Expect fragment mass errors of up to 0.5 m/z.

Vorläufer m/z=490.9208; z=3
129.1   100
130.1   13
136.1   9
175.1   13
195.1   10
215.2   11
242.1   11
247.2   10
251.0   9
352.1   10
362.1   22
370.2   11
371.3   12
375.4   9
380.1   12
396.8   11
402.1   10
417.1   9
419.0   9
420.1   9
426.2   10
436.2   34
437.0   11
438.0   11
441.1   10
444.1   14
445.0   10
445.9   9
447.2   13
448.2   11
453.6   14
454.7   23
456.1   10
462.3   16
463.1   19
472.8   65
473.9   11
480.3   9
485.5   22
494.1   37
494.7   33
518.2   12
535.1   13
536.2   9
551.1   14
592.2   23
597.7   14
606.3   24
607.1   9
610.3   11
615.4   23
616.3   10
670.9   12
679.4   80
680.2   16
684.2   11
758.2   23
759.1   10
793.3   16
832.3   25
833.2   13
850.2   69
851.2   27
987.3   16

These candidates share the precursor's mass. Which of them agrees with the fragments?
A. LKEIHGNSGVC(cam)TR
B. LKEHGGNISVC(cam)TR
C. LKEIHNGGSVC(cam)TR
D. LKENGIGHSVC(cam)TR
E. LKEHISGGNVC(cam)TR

A, that is, LKEIHGNSGVC(cam)TR.

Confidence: confident, 99%
Matched peaks: y1 175.1, b2 242.1, b7^2 396.8, y3-NH3 419.0, y3 436.2, y3 isotope 437.0, y9^2 494.1, b10^2 or y4-NH3 518.2, y4 535.1, y5 592.2, y11^2 615.4, y12^2 679.4, y7 793.3, y8 850.2, y8 isotope 851.2, y9 987.3